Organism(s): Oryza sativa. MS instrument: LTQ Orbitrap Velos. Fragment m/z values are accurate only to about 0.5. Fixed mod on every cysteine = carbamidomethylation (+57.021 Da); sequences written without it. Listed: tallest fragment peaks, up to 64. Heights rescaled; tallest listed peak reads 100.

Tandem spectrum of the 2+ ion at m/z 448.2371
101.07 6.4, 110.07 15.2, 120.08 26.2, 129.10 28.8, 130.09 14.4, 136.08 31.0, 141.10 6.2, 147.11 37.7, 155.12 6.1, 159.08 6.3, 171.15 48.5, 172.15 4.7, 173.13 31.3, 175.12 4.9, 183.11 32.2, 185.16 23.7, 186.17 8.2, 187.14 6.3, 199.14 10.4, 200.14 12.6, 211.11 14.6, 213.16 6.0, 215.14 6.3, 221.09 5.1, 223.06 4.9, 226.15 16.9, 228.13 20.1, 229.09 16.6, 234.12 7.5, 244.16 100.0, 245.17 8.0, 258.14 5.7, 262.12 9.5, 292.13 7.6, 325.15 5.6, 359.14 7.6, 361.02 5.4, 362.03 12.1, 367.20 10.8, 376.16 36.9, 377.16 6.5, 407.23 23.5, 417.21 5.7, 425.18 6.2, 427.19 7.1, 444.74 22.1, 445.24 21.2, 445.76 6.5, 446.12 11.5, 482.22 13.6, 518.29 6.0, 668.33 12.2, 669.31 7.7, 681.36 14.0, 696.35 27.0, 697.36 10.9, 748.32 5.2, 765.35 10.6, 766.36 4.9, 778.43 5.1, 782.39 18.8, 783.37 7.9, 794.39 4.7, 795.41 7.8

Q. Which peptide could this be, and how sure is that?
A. LLPT[Phospho]FPK (very high)

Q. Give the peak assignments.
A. 120.08 imm. F, 129.10 y(1)-H2O, 147.11 y(1), 199.14 a(2), 226.15 y(2)-H2O, 244.16 y(2), 407.23 b(4)-H3PO4, 765.35 y(6)-NH3, 766.36 y(6)-NH3+i, 782.39 y(6), 783.37 y(6)+i